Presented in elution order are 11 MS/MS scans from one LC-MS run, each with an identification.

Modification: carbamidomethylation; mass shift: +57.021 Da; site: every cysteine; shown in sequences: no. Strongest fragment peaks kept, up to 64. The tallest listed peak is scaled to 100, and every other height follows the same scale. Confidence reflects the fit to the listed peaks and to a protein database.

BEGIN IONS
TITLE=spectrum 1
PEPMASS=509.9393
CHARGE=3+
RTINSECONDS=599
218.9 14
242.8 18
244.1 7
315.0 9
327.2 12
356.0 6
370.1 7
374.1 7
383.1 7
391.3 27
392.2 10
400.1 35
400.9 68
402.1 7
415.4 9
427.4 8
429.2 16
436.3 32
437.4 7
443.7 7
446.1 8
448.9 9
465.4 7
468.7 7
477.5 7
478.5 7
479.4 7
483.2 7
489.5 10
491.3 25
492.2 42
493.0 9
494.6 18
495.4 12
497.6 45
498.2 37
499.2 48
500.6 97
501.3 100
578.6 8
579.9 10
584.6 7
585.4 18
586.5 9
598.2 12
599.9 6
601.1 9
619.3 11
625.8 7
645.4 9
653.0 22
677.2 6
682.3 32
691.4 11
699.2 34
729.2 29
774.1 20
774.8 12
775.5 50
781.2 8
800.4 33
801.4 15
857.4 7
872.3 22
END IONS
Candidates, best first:
* KLQETEQGTPTPAK: very likely, 85%
Peak annotations: 499.2 = b4+; 400.1 = y8++; 682.3 = b13-H2O++; 729.2 = b6+; 429.2 = b7++; 691.4 = b13++ or y13-H2O++; 579.9 = y11++; 315.0 = y3+; 448.9 = b8-H2O++; 370.1 = b3+; 857.4 = b7+

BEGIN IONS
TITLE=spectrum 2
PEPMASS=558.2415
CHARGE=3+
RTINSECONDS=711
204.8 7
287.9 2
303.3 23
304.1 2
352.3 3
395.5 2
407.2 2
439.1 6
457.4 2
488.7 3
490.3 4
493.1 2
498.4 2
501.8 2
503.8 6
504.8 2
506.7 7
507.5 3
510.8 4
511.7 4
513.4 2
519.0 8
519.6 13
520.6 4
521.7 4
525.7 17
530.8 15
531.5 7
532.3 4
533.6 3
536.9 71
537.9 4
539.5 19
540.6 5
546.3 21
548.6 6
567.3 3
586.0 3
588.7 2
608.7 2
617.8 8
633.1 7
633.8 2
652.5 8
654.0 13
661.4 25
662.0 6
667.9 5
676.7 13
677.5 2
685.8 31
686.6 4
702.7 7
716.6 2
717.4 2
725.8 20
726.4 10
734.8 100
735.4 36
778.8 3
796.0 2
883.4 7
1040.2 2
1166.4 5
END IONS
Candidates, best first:
* GM[Oxidation]M[Oxidation]STIHSYTNDQR: near certain, 99%
Peak annotations: 734.8 = y12++; 685.8 = b12++; 661.4 = y11++; 303.3 = y2+; 725.8 = y12-H2O++; 539.5 = y13+++; 676.7 = b12-H2O++; 617.8 = y10++; 652.5 = y11-H2O++; 633.1 = y5+; 883.4 = y7+; 510.8 = y8++; 567.3 = y9++; 395.5 = b7++

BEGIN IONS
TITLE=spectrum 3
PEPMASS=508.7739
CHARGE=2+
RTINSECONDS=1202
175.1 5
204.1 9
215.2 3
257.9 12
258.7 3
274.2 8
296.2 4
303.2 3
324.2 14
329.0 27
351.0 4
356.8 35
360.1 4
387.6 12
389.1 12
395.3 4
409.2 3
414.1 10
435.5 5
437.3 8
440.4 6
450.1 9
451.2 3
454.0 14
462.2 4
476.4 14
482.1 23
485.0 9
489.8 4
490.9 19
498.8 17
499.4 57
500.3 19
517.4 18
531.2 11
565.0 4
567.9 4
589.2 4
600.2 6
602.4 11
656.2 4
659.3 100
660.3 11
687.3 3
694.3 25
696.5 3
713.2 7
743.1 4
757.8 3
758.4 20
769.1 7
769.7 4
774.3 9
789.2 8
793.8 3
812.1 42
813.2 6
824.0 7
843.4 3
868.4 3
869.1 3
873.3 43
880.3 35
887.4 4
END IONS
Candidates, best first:
* ELSGIQDVR: very likely, 95%
Peak annotations: 499.4 = precursor-H2O++; 517.4 = y4+; 389.1 = y3+; 774.3 = y7+; 274.2 = y2+; 175.1 = y1+; 215.2 = a2+; 687.3 = y6+

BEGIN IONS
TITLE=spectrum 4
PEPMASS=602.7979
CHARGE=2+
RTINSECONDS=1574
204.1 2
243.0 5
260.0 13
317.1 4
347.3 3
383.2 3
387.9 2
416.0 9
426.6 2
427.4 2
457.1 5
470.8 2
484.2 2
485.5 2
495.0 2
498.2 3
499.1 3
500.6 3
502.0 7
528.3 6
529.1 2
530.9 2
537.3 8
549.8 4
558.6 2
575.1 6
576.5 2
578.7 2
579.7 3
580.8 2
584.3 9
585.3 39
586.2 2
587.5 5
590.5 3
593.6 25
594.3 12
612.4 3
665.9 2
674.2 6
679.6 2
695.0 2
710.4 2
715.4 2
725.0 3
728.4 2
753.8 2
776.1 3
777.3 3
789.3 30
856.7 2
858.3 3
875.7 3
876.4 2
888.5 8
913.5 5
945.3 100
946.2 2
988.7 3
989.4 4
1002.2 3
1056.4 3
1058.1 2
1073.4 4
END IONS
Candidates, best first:
* MQGVDVLDAEK: near certain, 99%
Peak annotations: 945.3 = y9+; 789.3 = y7+; 593.6 = precursor-H2O++; 260.0 = b2+; 416.0 = b4+; 537.3 = y10++; 888.5 = y8+; 575.1 = y5+; 674.2 = y6+; 243.0 = b2-NH3+; 1073.4 = y10+; 317.1 = b3+; 858.3 = b8+; 1056.4 = y10-NH3+; 946.2 = y9+ isotope

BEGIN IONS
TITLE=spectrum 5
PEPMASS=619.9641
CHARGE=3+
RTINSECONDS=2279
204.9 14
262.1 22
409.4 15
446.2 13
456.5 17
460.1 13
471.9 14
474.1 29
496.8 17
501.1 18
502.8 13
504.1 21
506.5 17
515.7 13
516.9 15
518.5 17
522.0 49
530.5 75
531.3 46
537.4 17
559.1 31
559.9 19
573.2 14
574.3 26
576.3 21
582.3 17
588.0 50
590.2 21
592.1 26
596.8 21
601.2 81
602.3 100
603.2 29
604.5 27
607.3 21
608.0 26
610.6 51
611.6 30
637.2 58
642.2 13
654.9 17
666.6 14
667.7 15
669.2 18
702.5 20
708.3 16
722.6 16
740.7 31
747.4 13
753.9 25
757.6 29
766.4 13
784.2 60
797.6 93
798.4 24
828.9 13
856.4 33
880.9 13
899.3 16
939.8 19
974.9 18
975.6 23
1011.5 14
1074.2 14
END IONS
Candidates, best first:
* NFVENGQADVFSNAFAK: very likely, 90%
Peak annotations: 602.3 = b11-H2O++; 784.2 = y7+; 637.2 = y6+; 856.4 = b16++; 262.1 = b2+; 654.9 = b12++; 747.4 = b14++; 766.4 = y7-H2O+

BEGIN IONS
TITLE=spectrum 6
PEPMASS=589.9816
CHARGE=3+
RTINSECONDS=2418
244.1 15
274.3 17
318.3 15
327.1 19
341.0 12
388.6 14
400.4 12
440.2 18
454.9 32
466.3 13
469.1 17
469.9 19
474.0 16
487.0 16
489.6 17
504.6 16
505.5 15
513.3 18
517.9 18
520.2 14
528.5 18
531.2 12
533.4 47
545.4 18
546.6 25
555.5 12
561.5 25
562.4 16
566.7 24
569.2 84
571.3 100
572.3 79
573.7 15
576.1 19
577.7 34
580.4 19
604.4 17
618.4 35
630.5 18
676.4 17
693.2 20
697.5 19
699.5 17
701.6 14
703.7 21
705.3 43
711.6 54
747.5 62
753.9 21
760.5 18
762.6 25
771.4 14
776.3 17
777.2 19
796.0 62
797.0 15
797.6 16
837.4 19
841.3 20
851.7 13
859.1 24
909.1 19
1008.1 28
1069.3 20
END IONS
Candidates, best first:
* LNIPVCVLVDTNADPK: very likely, 90%
Peak annotations: 796.0 = b7+; 705.3 = b13++; 454.9 = b8++; 762.6 = b14++; 859.1 = y8+; 909.1 = b8+; 504.6 = b9++; 797.0 = b7+ isotope; 244.1 = y2+; 341.0 = b3+

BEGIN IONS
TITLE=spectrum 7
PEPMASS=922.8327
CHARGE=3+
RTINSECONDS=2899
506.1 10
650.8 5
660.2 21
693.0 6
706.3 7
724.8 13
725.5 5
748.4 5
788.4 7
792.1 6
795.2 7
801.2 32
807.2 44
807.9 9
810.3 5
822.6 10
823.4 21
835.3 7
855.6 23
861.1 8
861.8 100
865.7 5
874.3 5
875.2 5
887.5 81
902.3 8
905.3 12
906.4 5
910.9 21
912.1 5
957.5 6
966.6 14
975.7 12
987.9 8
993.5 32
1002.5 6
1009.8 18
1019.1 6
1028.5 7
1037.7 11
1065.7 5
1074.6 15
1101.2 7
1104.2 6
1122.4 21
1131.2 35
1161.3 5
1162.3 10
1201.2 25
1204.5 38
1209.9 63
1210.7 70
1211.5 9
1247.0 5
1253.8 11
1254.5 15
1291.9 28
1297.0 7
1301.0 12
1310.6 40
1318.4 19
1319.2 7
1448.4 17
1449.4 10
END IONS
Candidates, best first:
* ALYPTFVNIGDKEPVEGTSELFVLK: very likely, 90%
Peak annotations: 887.5 = b16++; 1209.9 = y22++; 807.2 = y22+++; 1310.6 = b24++; 1204.5 = b22++; 1131.2 = b21++; 993.5 = y9+; 1291.9 = y23++; 660.2 = b12++ or y12++; 1122.4 = y10+; 823.4 = b15++; 1318.4 = y12+; 1009.8 = b19++; 1448.4 = b13+; 1254.5 = b23++; 1074.6 = b20++; 966.6 = b18++; 724.8 = b13++ or y13++; 1037.7 = y19++; 1449.4 = b13+ isotope; 506.1 = y4+; 987.9 = y18++; 835.3 = y7+; 1028.5 = y19-H2O++; 1319.2 = y12+ isotope; 788.4 = y14++; 792.1 = b7+; 693.0 = b6+; 957.5 = b18-H2O++; 1161.3 = y21++; 874.3 = y16++; 748.4 = y6+

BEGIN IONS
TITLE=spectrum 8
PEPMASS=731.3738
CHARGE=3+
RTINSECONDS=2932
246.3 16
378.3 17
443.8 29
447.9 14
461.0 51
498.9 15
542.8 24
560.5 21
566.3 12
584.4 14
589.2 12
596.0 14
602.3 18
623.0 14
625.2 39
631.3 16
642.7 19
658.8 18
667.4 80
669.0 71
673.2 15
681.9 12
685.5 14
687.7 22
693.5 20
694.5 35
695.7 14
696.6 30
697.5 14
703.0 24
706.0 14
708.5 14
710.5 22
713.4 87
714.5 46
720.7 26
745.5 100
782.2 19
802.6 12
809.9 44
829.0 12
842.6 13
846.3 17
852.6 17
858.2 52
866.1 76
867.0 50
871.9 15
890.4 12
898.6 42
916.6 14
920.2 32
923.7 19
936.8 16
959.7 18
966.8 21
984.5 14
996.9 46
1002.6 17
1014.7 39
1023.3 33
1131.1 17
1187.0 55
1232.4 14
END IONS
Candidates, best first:
* VAAAMGQEASVDGFLNGLNSLK: very likely, 90%
Peak annotations: 745.5 = y7+; 667.4 = b14++; 866.1 = b18++; 858.2 = y8+; 461.0 = y4+; 809.9 = b17++; 1023.3 = b21++; 966.8 = b20++ or y19-H2O++; 923.7 = b19++; 782.2 = y15++; 658.8 = b14-H2O++; 846.3 = y16++; 631.3 = y6+; 589.2 = y11++

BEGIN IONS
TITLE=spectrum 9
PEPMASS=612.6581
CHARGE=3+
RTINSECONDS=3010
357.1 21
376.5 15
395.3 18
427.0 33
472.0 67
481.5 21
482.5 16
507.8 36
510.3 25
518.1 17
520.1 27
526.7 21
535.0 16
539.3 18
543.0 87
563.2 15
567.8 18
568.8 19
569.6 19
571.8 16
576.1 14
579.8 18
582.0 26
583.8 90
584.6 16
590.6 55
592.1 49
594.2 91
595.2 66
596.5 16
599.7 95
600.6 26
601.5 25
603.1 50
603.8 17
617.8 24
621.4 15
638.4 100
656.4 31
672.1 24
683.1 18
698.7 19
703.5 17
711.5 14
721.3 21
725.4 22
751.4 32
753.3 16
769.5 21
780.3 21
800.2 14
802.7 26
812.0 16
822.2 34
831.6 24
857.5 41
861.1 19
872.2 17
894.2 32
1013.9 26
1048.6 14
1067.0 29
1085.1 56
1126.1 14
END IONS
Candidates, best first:
* LSASASEILAAALQDYGR: very likely, 90%
Peak annotations: 638.4 = y5+; 599.7 = b13++; 507.8 = b11++; 751.4 = y6+; 510.3 = y4+; 831.6 = b17++; 539.3 = y10++; 395.3 = y3+

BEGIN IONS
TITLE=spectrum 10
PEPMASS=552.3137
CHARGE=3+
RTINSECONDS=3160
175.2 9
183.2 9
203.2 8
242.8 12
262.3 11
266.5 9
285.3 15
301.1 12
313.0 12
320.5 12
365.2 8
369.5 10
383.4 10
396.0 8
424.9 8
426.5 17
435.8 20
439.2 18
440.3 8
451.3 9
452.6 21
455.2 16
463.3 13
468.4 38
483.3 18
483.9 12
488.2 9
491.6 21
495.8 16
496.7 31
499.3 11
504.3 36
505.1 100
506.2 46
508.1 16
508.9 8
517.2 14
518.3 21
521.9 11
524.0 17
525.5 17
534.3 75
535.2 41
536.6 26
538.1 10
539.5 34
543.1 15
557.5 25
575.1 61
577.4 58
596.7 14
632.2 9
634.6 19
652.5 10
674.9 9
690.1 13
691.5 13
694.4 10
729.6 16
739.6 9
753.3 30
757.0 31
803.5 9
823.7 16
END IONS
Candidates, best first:
* AAPAEDALILIAPFSR: very likely, 90%
Peak annotations: 575.1 = b12++; 577.4 = y5+; 757.0 = y14++; 483.3 = b10++; 262.3 = y2+; 175.2 = y1+; 803.5 = y7+

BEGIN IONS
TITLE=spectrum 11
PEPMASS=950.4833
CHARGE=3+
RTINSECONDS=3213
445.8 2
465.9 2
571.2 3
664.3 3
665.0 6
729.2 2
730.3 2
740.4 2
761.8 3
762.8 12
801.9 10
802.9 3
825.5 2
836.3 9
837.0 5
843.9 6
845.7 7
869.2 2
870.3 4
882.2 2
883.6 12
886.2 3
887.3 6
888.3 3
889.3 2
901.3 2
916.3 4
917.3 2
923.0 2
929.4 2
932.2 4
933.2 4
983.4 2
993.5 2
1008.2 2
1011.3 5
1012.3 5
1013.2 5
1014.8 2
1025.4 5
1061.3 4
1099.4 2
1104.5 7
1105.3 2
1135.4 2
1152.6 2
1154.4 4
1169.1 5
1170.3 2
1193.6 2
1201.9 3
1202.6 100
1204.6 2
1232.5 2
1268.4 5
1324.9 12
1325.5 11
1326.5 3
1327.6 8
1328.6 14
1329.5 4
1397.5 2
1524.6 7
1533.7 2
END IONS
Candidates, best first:
* TVNMPVSASVQDIYDSLIM[Oxidation]SHELGVK: very likely, 90%
Peak annotations: 1202.6 = y22++; 1325.5 = y24++; 801.9 = b15-H2O++ or y14-H2O++; 1327.6 = y12-NH3+; 1104.5 = y20++; 887.3 = b9+; 1268.4 = y23++; 1061.3 = y19++; 916.3 = y8+; 888.3 = b9+ isotope; 917.3 = y8+ isotope; 729.2 = b7+

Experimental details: Taxon: Akkermansia muciniphila ATCC BAA-835. The study asks whether Akkermansia muciniphila can grow on human milk and degrade human milk oligosaccharides using its mucin-degrading enzymes. Label-free proteomics compared cells grown in basal medium with purified mucin (15 h) against cells grown with 10% human milk (48 h), with 4 biological replicates each and each gel lane cut into three slices. Sample details: strain: Muc T (ATCC BAA-835); material: cells; genotype: wild type; medium: basal medium with 0.5% purified mucin; time: 15 h. The digestion used trypsin. Instrument and fragmentation method: LTQ Orbitrap, CID. Expect fragment mass errors of up to 0.5 m/z.